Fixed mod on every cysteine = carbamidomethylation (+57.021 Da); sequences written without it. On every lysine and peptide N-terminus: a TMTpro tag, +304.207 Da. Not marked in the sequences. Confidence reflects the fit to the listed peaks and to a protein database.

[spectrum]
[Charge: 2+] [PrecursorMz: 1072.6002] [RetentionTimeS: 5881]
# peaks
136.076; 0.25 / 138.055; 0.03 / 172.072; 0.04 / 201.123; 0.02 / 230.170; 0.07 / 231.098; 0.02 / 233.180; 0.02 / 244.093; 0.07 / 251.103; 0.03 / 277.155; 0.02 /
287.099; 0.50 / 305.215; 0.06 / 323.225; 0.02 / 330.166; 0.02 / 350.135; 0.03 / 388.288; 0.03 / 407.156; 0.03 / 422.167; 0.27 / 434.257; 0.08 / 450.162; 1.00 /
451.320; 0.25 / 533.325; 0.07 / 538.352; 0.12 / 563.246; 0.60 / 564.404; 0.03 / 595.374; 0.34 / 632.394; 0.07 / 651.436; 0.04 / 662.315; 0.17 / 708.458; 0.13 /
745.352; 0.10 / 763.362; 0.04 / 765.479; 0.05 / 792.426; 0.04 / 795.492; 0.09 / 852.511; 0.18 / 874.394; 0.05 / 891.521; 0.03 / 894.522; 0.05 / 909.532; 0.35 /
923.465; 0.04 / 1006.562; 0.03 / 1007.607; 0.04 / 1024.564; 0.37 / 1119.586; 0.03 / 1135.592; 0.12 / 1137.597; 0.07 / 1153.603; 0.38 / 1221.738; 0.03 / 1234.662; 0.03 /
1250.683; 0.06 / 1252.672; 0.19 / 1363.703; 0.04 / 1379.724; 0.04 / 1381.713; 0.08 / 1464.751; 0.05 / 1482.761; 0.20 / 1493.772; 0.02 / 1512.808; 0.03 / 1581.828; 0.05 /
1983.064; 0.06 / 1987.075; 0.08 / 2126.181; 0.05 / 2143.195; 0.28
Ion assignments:
cleaved tag 305.215
b_1 434.257
y_1 451.320
b_2 533.325
y_2 564.404
b_3 632.394
y_3 651.436
y_4 765.479
b_4 792.426
y_5 894.522
b_5 923.465
y_6 1007.607
b_7-H2O 1119.586
b_7 1137.597
y_8 1221.738
b_8 1250.683
b_9 1379.724
b_10 1493.772
y_10 1512.808
Possible sequences:
#1 EVVCMTLLENSIK | very likely, 90%
Mods: only the fixed ones; Theoretical neutral mass: 2143.1878 Da; Matched intensity: 14%; Bond coverage: 11 of 12; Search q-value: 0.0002; From protein: Endonuclease/exonuclease/phosphatase family domain-containing protein 1 (Eepd1, Q5XI74); Species: Rattus norvegicus; Observed mass: 2143.186 Da; Residues whose order the peaks leave open: T6-L7

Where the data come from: Organism of origin: Rattus norvegicus. Sample details: material: hippocampus; time: young adult (8 weeks old at start); tmt mix: ethanol gavage and water gavage rats; fraction: 7. Proteins were cut into peptides with trypsin. Acquisition instrument: Q Exactive HF.